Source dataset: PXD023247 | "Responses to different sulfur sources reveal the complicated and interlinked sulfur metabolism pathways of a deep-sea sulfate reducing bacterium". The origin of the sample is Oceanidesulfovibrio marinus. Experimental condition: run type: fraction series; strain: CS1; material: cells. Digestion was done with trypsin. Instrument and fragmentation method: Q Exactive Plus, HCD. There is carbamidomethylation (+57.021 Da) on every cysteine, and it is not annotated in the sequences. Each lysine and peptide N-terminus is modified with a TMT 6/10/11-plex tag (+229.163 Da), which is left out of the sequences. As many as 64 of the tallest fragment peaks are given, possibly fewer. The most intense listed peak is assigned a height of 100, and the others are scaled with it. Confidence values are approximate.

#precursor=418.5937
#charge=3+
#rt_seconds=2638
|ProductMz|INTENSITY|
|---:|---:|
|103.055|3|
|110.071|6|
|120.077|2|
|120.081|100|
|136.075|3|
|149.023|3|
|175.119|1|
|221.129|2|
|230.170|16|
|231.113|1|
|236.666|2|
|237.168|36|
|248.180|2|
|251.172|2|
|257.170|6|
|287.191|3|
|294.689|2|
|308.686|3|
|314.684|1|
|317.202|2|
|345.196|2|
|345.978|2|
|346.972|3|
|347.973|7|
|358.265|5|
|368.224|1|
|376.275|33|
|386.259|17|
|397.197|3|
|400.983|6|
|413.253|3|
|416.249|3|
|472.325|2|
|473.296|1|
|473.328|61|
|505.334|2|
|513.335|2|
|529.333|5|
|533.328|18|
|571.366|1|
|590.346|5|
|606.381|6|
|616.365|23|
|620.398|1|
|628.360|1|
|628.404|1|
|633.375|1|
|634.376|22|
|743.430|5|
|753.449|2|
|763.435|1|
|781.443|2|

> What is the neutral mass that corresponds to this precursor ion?
From (m/z − 1.00728) × 3 we get 1252.759 Da.

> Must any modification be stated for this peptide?
No.

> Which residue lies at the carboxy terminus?
K = lysine.

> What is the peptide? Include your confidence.
  GVFTFPK: 0.99

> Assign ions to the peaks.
[(376.275, "y1"), (473.328, "y2"), (237.168, "y2^2"), (620.398, "y3"), (287.191, "b1"), (386.259, "b2"), (533.328, "b3"), (634.376, "b4"), (781.443, "b5"), (616.365, "b4-H2O"), (763.435, "b5-H2O"), (358.265, "a2"), (505.334, "a3"), (606.381, "a4"), (753.449, "a5"), (120.081, "immonium F"), (230.170, "cleaved tag")]

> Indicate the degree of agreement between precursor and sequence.
Expected m/z 418.5935; deviation +0.6 ppm.

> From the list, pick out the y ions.
y1, y2 and y3.

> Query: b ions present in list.
b1, b2, b3, b4 and b5.

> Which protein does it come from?
Probable transcriptional regulatory protein DQK91_09010 (DQK91_09010, A0A6P1ZJ55), residues 138 to 144.